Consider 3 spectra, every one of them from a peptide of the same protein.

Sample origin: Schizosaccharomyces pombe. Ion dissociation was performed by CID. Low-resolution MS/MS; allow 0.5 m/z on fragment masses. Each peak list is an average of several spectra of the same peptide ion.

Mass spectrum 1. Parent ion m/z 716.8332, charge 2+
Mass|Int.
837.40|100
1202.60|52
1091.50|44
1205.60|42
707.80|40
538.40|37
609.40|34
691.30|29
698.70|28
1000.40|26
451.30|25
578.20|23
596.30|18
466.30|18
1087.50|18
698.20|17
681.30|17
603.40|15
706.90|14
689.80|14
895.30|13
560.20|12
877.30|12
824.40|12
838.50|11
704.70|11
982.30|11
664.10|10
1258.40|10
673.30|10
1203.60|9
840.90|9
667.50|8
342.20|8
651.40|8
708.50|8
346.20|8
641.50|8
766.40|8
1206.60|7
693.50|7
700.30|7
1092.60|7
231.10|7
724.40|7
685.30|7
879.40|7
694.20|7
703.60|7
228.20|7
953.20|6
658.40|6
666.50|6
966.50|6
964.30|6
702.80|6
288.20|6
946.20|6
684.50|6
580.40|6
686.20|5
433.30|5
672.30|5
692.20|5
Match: TEDSYIDASYLR (0.99)
Fragment assignments: 837.40 [y7] | 1202.60 [y10] | 707.80 [parent-18^2] | 538.40 [y4] | 609.40 [y5] | 691.30 [b6-18] | 1000.40 [y8] | 451.30 [y3] | 578.20 [b5-18] | 596.30 [b5] | 1087.50 [y9] | 681.30 [a6] | 895.30 [b8] | 877.30 [b8-18] | 824.40 [b7] | 838.50 [y7 iso1] | 982.30 [b9] | 1258.40 [b11] | 1203.60 [y10 iso1] | 346.20 [b3] | 231.10 [b2] | 724.40 [y6] | 666.50 [y11^2] | 964.30 [b9-18] | 288.20 [y2] | 692.20 [b6-18 iso1]

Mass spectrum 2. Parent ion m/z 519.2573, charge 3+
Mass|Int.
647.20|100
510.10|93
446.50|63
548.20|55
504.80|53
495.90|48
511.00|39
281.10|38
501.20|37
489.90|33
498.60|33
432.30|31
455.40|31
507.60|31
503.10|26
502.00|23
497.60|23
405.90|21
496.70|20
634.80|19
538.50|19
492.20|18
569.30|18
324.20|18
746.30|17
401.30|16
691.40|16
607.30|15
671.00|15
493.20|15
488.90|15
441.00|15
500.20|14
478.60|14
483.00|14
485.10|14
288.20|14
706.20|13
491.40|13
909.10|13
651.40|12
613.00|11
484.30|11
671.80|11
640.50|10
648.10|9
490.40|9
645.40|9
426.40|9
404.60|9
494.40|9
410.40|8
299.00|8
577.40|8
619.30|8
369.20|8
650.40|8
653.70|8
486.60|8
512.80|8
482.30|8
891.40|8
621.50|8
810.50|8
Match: THYENTYVM(+15.99)ILR (0.99)
Fragment assignments: 647.20 [y5] | 548.20 [y4] | 504.80 [b8^2] | 455.40 [b7^2] | 405.90 [y6^2] | 634.80 [b10^2] | 746.30 [b6] | 401.30 [y3] | 691.40 [b11^2] | 288.20 [y2] | 648.10 [y5 iso1] | 650.40 [y10-18^2] | 891.40 [b7-18] | 810.50 [y6]

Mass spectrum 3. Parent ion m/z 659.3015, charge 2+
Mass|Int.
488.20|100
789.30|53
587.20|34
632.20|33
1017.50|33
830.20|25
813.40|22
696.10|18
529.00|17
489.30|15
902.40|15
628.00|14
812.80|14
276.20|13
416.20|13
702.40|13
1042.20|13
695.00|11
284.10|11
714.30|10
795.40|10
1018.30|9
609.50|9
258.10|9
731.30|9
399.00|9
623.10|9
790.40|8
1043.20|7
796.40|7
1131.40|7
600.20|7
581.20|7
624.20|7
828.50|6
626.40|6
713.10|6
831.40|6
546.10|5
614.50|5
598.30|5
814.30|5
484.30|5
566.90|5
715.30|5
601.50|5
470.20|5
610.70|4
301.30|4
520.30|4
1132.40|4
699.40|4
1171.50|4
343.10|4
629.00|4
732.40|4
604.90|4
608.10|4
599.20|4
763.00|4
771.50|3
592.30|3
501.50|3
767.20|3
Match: WNDLSDVPDEK (0.99)
Fragment assignments: 488.20 [y4] | 789.30 [y7] | 587.20 [y5] | 1017.50 [y9] | 830.20 [b7] | 813.40 [b7-17] | 529.00 [b4] | 489.30 [y4 iso1] | 902.40 [y8] | 276.20 [y2] | 416.20 [b3] | 702.40 [y6] | 1042.20 [b9] | 284.10 [b2-17] | 714.30 [b6-17] | 258.10 [y2-18] | 731.30 [b6] | 399.00 [b3-17] | 790.40 [y7 iso1] | 1043.20 [b9 iso1] | 1131.40 [y10] | 598.30 [b5-18] | 814.30 [b7-17 iso1] | 715.30 [b6-17 iso1] | 470.20 [y4-18] | 1132.40 [y10 iso1] | 1171.50 [b10] | 732.40 [b6 iso1]

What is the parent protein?
Paired amphipathic helix protein pst2 (pst2, O13919).

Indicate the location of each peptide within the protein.
WNDLSDVPDEK (796-806), THYENTYVMILR (807-818), TEDSYIDASYLR (1014-1025).

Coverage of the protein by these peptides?
Together they cover 35 out of 1075 residues (3%).